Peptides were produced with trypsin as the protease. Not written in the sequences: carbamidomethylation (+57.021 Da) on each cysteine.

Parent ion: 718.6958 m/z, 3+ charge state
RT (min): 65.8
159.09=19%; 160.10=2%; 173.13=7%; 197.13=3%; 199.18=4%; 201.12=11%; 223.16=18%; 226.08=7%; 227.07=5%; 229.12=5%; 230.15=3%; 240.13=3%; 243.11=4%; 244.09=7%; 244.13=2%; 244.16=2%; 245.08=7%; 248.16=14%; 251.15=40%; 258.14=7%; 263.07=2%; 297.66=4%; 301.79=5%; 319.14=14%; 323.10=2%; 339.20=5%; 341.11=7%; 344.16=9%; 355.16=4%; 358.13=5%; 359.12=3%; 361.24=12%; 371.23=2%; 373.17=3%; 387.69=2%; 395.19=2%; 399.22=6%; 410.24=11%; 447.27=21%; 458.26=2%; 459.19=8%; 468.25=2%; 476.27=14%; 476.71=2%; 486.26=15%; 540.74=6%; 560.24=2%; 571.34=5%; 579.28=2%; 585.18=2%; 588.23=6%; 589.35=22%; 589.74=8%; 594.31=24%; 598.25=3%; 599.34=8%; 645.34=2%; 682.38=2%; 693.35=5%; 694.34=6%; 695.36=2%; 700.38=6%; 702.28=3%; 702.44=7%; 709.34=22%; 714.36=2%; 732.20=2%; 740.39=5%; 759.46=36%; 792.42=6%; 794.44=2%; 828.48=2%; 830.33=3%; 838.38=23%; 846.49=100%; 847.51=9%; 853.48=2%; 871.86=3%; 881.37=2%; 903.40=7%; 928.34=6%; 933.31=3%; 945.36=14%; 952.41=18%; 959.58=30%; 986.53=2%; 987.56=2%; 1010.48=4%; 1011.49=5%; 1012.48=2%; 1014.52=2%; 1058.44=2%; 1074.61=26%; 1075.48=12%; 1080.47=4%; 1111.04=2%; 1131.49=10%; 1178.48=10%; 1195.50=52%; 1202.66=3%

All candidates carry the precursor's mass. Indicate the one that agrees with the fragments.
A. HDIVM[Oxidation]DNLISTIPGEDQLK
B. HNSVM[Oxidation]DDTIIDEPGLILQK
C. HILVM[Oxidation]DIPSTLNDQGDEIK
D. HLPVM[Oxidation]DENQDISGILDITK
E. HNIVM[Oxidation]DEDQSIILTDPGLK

D; HLPVM[Oxidation]DENQDISGILDITK.

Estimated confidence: almost certain
Assignments:
248.16 → y2
361.24 → y3
476.27 → y4
589.35 → y5
702.44 → y6
759.46 → y7
846.49 → y8
959.58 → y9
1074.61 → y10
1202.66 → y11
251.15 → b2
447.27 → b4
594.31 → b5
297.66 → b5^2
709.34 → b6
838.38 → b7
952.41 → b8
476.71 → b8^2
1080.47 → b9
540.74 → b9^2
1195.50 → b10
598.25 → b10^2
230.15 → y2-H2O
458.26 → y4-H2O
571.34 → y5-H2O
371.23 → y7-H2O^2
828.48 → y8-H2O
645.34 → b6-CH4SO
1178.48 → b10-NH3
589.74 → b10-NH3^2
223.16 → a2
173.13 → int. IS-CO
197.13 → int. PV
201.12 → int. IS
226.08 → int. EN-H2O
227.07 → int. DE-H2O
229.12 → int. DI
240.13 → int. ISG-H2O
243.11 → int. NQ
244.09 → int. EN
245.08 → int. DE
258.14 → int. ISG
263.07 → int. M[Oxidation]D
341.11 → int. DEN-H2O
344.16 → int. PVM[Oxidation]
358.13 → int. NQD
359.12 → int. DEN
373.17 → int. DISG
399.22 → int. GILD
459.19 → int. PVM[Oxidation]D
588.23 → int. PVM[Oxidation]DE